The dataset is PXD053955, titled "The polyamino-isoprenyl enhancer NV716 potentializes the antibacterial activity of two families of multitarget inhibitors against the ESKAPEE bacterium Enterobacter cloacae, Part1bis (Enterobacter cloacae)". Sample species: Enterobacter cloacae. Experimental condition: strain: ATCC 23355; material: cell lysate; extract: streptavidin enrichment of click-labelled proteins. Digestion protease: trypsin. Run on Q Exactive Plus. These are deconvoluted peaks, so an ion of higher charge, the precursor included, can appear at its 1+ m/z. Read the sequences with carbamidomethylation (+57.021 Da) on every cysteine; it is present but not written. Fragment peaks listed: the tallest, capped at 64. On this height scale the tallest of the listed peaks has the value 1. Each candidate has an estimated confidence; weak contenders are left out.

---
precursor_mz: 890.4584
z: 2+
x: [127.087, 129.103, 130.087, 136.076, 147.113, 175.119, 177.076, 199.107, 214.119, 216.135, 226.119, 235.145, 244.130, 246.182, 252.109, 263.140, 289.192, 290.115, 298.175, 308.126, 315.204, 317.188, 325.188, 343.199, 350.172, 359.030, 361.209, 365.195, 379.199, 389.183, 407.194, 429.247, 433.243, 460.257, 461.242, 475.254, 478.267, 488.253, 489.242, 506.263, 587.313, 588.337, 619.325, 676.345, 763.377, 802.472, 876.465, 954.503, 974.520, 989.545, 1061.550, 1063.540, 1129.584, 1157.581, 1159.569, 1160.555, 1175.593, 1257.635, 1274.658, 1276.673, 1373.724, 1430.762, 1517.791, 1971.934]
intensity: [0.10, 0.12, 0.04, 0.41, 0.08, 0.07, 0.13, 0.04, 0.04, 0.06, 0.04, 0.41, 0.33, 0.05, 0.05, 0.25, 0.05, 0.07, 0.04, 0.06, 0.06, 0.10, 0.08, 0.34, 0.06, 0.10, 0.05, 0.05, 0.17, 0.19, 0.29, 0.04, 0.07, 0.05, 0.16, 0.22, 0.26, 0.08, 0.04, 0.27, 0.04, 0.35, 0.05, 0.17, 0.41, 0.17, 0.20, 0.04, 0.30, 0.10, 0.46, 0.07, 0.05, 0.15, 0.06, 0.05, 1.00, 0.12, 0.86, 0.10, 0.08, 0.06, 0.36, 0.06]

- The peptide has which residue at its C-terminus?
  Lysine (K)

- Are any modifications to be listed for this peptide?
  Yes, it is modified: formylation on S15.

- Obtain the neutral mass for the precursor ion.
  First m/z − 1.00728, then × 2: 1778.902 Da.

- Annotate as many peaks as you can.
  147.113 (y1 +K) | 246.182 (y2 +V) | 361.209 (y3 +S[+27.9949]) | 475.254 (y4 +N) | 588.337 (y5 +L) | 802.472 (y7 +TI) | 974.520 (y9 +GD) | 1061.550 (y10 +S) | 1175.593 (y11 +N) | 1274.658 (y12 +V) | 1373.724 (y13 +V) | 1430.762 (y14 +G) | 1517.791 (y15 +S) | 263.140 (b2 +VY) | 350.172 (b3 +S) | 407.194 (b4 +G) | 506.263 (b5 +V) | 129.103 (y1-H2O) | 130.087 (y1-NH3) | 343.199 (y3-H2O) | 1157.581 (y11-H2O) | 1257.635 (y12-NH3) | 389.183 (b4-H2O) | 488.253 (b5-H2O) | 587.313 (b6-H2O) | 235.145 (a2) | 379.199 (a4) | 478.267 (a5) | 214.119 (int VN) | 226.119 (int SGV-H2O) | 244.130 (int SGV) | 290.115 (int YSG-H2O) | 308.126 (int YSG) | 136.076 (imm(Y))

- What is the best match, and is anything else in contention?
  VYSGVVNSGDTILNS[+27.9949]VK (confidence 0.90)

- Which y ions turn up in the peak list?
  y1, y2, y3, y4, y5, y7, y9, y10, y11, y12, y13, y14 and y15.